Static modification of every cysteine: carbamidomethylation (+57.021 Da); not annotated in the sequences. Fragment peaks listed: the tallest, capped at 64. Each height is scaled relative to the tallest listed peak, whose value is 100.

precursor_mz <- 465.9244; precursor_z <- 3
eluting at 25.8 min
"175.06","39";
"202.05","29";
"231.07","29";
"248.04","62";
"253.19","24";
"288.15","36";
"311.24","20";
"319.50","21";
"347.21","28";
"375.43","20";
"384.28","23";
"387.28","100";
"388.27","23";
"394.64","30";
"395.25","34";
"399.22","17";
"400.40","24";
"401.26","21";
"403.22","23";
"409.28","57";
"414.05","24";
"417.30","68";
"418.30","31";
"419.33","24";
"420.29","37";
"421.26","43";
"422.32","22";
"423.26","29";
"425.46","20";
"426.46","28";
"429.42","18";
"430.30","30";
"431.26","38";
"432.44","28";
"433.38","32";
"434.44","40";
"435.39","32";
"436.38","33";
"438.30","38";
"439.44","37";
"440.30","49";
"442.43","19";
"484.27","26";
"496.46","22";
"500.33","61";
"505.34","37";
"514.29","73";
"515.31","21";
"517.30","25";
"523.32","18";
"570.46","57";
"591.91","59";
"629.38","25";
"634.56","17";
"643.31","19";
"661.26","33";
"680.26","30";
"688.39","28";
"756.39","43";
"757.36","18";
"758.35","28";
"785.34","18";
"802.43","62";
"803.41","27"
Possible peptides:
  KKHEDEEIVIR (high)
Elemental formula: C60H102N18O20; Monoisotopic mass: 1394.7518 Da; Intensity explained: 23%; Precursor neutral mass: 1394.751 Da; Order taken from the database: H3-E4
Annotated peaks:
* 175.06 = y1
* 288.15 = y2
* 387.28 = y3
* 500.33 = y4
* 629.38 = y5
* 758.35 = y6
* 570.46 = y9²⁺
* 634.56 = y10²⁺
* 523.32 = b4
* 319.50 = b5²⁺
* 384.28 = b6²⁺
* 505.34 = b8²⁺
* 388.27 = y3 isotope

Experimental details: The sample comes from Trypanosoma cruzi Dm28c. Experimental condition: strain: Dm28c; treatment: pull-down bait TcSub2. Proteins were cut into peptides with trypsin. Measurements were performed with LTQ Orbitrap XL ETD as the instrument. Fragment masses are of low resolution, good to about 0.5 m/z.